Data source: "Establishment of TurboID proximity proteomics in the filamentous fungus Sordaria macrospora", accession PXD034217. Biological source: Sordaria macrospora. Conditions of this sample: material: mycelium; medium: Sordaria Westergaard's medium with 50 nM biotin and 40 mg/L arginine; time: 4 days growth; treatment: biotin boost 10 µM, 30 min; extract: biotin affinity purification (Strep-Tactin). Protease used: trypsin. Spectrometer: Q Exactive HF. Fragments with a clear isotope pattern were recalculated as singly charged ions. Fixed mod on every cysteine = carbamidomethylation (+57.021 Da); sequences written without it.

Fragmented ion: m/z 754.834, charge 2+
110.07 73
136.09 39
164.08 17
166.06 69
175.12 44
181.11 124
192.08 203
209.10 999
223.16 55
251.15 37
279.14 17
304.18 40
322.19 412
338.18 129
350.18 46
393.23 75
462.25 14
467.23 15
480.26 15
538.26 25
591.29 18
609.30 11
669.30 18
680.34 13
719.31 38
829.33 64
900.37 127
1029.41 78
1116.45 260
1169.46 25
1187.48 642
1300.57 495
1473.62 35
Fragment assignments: {"110.07": "immonium H", "175.12": "y1+", "181.11": "a2+", "209.10": "b2+", "223.16": "int(HI-CO)", "251.15": "int(HI)", "304.18": "b3-H2O+", "322.19": "b3+", "338.18": "y2+", "393.23": "b4+", "462.25": "b5-H2O+", "467.23": "y3+", "480.26": "b5+", "538.26": "y4+", "591.29": "b6-H2O+", "609.30": "b6+", "669.30": "y5+", "680.34": "b7+", "719.31": "y12++", "829.33": "y6+", "900.37": "y7+", "1029.41": "y8+", "1116.45": "y9+", "1169.46": "y10-H2O+", "1187.48": "y10+", "1300.57": "y11+"}
First choice: AHIASEACMAEYR
Match probability: 0.99
PTMs: only the fixed ones
Calculated mass: 1507.6548 Da
Intensity explained: 90%
Bonds covered: 12 of 12
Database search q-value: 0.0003
Organism: Sordaria macrospora
Precursor neutral mass: 1507.653 Da
Order not fixed by the main ion series: none